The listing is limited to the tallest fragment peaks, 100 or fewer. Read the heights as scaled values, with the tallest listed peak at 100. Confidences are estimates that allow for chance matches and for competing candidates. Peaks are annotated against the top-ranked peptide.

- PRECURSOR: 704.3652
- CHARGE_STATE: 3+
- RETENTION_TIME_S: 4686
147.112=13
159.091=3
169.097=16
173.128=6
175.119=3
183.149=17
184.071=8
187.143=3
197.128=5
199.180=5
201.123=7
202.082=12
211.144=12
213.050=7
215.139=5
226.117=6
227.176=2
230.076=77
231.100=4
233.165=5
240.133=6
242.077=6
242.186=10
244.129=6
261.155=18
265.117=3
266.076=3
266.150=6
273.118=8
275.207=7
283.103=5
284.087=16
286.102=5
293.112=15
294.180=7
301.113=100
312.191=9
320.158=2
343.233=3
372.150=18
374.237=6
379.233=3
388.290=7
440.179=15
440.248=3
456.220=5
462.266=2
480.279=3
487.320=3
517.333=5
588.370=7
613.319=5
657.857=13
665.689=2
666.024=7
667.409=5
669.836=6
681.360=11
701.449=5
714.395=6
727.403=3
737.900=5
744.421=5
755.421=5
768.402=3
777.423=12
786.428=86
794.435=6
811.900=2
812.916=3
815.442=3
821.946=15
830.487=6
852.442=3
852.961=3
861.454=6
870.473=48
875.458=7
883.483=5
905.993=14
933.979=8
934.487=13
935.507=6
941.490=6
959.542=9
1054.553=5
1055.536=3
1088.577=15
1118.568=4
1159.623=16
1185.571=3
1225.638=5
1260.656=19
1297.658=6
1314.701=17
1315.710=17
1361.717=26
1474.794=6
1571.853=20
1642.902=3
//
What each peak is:
147.11	y1
275.21	y2
388.29	y3
517.33	y4
588.37	y5
701.45	y6
830.49	y7
959.54	y8
1088.58	y9
1159.62	y10
1260.66	y11
1361.72	y12
681.36	y12^2
1474.79	y13
737.90	y13^2
1571.85	y14
786.43	y14^2
1642.90	y15
821.95	y15^2
870.47	y16^2
905.99	y17^2
230.08	b2
301.11	b3
372.15	b4
777.42	y14-H2O^2
213.05	b2-NH3
283.10	b3-H2O
284.09	b3-NH3
202.08	a2
273.12	a3
169.10	internal AP
183.15	internal PL-CO
187.14	internal LT-CO
197.13	internal LT-H2O
211.14	internal PL
215.14	internal LT
240.13	internal AAP
266.15	internal PAP
294.18	internal PLT-H2O
312.19	internal PLT
379.23	internal PAPL
480.28	internal PAPLT
613.32	internal PLTTAE
Peptide candidates:
* NDAAPAPLTTAEEELAELKK: high
PTMs: none
Chemical formula: C91H151N23O34
Theoretical neutral mass: 2110.0794 Da
Error: -2.7 ppm
Protein: Twinfilin (100123226, A0A7M7GCZ9)
Position in protein: 141-160
Organism: Nasonia vitripennis
Precursor neutral mass: 2110.074 Da
Order not shown by the fragments: N1-D2
Further peaks fit a co-eluting peptide: IKYEFLPVDKMQELLNK (3+), giving b2 242.19, y2 261.16, y3 374.24, y4 487.32, y6 744.42, y7 875.46, y11 1314.70

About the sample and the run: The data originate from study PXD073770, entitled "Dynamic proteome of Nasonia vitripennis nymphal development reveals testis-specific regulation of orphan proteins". The biological material was derived from Nasonia vitripennis. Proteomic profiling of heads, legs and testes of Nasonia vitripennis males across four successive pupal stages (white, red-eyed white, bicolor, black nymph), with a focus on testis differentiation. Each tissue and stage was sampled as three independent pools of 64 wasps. Cleaved with trypsin. What were the spectra measured on? Q Exactive HF.